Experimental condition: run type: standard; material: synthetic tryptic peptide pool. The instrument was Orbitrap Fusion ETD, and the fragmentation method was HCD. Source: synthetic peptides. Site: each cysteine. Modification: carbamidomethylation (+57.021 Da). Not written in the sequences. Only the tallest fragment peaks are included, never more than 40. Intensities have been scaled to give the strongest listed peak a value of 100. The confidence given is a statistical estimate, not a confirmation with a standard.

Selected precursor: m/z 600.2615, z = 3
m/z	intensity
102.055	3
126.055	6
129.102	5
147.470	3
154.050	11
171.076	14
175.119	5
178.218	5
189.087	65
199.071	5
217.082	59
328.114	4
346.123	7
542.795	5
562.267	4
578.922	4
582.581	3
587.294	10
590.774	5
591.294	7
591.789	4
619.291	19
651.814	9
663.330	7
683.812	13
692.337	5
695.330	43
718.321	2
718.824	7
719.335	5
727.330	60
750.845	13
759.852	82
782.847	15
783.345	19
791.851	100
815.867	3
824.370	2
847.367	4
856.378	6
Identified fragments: 102.055 imm. E; 175.119 y_1; 189.087 a_2; 199.071 b_2-H2O; 217.082 b_2; 328.114 b_3-H2O; 346.123 b_3; 562.267 y_8++; 578.922 precursor-CH4SO+++; 587.294 y_9-CH4SO++; 619.291 y_9++; 651.814 y_10-CH4SO++; 683.812 y_10++; 692.337 y_5; 695.330 y_11-CH4SO++; 718.321 y_11-H2O++; 718.824 y_11-NH3++; 719.335 y_11-NH3++ 13C; 727.330 y_11++; 759.852 y_12-CH4SO++; 782.847 y_12-H2O++; 783.345 y_12-NH3++; 791.851 y_12++; 824.370 y_13-CH4SO++; 847.367 y_13-H2O++; 856.378 y_13++
Top candidate: SEESENRQM(+15.99)M(+15.99)EQLR (confidence 0.99)
Modifications: oxidation on M9 and oxidation on M10; Error: +0.3 ppm; Intensity explained: 86%; Cleavages seen: 8 of 13; Measured neutral mass: 1797.763 Da; Residues the ladder does not order: R7-M9, M10-L13